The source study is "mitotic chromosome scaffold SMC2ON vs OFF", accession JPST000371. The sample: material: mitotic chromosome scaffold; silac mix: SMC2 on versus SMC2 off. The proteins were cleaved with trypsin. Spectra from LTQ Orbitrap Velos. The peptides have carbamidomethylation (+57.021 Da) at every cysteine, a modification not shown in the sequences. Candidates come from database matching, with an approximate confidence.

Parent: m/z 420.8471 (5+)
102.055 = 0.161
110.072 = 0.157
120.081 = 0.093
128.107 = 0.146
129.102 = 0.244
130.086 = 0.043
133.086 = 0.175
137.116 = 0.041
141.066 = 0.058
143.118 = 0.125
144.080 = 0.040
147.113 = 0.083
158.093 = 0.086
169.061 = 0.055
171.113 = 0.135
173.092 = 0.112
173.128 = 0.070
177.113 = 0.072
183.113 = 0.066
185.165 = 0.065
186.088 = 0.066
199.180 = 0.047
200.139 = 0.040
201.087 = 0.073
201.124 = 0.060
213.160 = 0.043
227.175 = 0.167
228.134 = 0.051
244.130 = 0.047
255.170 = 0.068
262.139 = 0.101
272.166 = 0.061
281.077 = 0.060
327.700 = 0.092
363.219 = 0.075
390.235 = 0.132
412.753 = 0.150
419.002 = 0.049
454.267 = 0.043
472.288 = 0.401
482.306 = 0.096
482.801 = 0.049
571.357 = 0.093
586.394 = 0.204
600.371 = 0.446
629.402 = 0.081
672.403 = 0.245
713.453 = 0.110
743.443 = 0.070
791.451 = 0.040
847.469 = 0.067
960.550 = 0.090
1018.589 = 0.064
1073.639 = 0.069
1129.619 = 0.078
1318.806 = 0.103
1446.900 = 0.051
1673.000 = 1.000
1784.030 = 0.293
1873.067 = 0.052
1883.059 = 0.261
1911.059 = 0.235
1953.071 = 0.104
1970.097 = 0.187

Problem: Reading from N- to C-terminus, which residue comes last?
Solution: K = lysine.

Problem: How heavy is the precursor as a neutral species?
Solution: Evaluating 5 × (m/z − 1.00728) gives 2099.199 Da.

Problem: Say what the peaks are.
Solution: y1 +K 147.113 | y2 +D 262.139 | y3 +K 390.235 | y5 +PI 600.371 | y6 +L 713.453 | y8^2 +HL 482.306 | y11 +ELI 1318.806 | y12 +K 1446.900 | y14 +PE 1673.000 | y16 +AE 1873.067 | b2 +IN 228.134 | y1-18 129.102 | y1-17 130.086 | y2-18 244.130 | y15-18 1784.030 | y17-17 1970.097 | a2 200.139 | PIKD internal 454.267 | imm. E 102.055 | imm. H 110.072

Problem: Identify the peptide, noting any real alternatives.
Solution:
#1 INAEPEKELIHLLPIKDK	99%